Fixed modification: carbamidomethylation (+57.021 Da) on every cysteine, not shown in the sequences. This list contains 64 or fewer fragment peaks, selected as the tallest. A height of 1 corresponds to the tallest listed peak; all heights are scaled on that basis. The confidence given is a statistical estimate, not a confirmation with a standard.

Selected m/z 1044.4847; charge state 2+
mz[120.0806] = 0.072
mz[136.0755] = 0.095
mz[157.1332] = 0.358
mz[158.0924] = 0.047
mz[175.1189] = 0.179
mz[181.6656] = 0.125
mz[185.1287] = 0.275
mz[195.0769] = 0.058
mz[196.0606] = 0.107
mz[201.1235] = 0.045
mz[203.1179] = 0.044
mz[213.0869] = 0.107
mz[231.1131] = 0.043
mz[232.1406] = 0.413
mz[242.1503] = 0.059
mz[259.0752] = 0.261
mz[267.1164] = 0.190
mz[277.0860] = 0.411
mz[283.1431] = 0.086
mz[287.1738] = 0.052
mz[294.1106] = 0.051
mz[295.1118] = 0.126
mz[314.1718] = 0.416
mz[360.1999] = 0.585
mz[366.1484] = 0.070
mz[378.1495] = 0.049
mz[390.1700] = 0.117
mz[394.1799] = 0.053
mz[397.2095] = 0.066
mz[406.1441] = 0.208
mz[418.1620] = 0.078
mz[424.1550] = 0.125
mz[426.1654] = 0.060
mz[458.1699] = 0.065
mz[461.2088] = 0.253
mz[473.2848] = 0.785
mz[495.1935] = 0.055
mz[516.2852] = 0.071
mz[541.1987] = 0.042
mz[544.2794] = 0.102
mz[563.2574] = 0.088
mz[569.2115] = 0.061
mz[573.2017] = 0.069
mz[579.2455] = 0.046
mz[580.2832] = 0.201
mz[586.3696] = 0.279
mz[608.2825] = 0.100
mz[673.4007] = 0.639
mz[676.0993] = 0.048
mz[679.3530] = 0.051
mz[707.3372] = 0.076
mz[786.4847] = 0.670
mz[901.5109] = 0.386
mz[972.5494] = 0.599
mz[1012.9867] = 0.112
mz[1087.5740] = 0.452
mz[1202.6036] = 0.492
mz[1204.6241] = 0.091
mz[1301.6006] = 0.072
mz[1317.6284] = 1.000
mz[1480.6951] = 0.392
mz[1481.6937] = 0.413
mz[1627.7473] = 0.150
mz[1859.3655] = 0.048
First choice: ALEM(ox)FYDDDADLSIIQGR (high, 99%)
Modifications: oxidation on M4 | Formula: C90H138N22O33S | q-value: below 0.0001 | Measured neutral mass: 2086.955 Da
Annotation: {"175.1189": "y1", "232.1406": "y2", "360.1999": "y3", "473.2848": "y4", "586.3696": "y5", "673.4007": "y6", "786.4847": "y7", "901.5109": "y8", "972.5494": "y9", "1087.5740": "y10", "1202.6036": "y11", "1317.6284": "y12", "1480.6951": "y13", "185.1287": "b2", "314.1718": "b3", "461.2088": "b4", "608.2825": "b5", "158.0924": "y1-NH3", "397.2095": "b4-CH4SO", "544.2794": "b5-CH4SO", "707.3372": "b6-CH4SO", "157.1332": "a2", "580.2832": "a5", "201.1235": "internal LS", "242.1503": "internal IQ", "259.0752": "internal EM(ox)-H2O", "267.1164": "internal M(ox)F-CO", "277.0860": "internal EM(ox)", "295.1118": "internal M(ox)F", "390.1700": "internal LEM(ox)", "406.1441": "internal EM(ox)F-H2O", "424.1550": "internal EM(ox)F", "426.1654": "internal FYD", "573.2017": "internal M(ox)FYD", "120.0806": "imm F", "136.0755": "imm Y", "1481.6937": "y13+i"}

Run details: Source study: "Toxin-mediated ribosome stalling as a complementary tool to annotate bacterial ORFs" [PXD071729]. Biological source: Mycobacterium tuberculosis H37Rv. Proteins were proteolysed with trypsin. Instrument used: Orbitrap Eclipse.